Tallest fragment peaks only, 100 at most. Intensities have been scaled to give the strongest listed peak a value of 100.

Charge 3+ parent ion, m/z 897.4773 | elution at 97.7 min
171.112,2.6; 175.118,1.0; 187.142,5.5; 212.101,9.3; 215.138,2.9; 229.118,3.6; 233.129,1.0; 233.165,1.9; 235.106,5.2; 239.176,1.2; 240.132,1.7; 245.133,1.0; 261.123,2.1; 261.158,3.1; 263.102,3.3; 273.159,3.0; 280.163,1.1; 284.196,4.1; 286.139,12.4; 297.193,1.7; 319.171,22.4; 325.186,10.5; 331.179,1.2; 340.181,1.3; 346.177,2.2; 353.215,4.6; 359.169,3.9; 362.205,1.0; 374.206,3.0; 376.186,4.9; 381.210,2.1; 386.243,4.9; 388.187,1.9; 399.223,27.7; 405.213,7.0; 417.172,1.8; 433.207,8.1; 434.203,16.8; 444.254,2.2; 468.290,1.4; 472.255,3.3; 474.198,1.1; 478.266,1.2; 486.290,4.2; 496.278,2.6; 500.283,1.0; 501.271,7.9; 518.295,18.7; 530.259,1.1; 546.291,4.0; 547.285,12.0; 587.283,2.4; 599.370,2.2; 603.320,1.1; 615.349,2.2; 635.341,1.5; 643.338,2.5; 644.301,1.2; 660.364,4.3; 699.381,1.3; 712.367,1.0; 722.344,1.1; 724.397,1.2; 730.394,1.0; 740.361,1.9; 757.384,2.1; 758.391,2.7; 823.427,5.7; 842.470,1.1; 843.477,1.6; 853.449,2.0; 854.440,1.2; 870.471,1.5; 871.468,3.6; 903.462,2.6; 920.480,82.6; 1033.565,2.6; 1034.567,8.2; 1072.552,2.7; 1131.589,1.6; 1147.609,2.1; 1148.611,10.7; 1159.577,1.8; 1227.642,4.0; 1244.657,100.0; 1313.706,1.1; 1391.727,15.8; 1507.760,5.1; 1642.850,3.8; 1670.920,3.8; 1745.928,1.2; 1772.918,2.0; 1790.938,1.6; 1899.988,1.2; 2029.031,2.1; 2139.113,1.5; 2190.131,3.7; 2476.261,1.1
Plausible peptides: unassigned
Neutral mass: 2689.410 Da

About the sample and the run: Organism of origin: Rattus norvegicus. Conditions of this sample: strain: Sprague-Dawley; material: liver tissue. Proteolytic enzyme: trypsin. The instrument used was impact II.